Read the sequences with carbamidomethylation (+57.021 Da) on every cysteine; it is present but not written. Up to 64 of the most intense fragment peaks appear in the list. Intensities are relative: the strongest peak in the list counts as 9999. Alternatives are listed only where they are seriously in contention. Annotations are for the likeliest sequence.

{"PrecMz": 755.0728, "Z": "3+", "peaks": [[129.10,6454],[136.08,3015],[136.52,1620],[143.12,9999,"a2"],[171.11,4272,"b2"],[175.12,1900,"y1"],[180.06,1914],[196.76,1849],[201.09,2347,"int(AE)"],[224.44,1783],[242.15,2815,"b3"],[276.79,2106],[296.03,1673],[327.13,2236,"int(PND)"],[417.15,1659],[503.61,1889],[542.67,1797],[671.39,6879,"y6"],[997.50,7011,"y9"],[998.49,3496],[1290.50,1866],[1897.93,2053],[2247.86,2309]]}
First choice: GLAEVKPGNTVSLPNDPTNLAR (prob. 60%) / something else (prob. 40%)
Neutral mass: 2262.197 Da

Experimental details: Sampled organism(s): Cupriavidus necator H16. Sample conditions: strain: Re2058/pCB113 (derived from H16); material: promoter pull-down eluate from crude protein extract; medium: mineral salts medium with canola oil and urea; treatment: promoter DNA pull-down. Proteins were digested with trypsin. These spectra were measured on Q Exactive HF. Peaks come from MaxQuant's processed lists, in which most multiply charged fragments are given as 1+.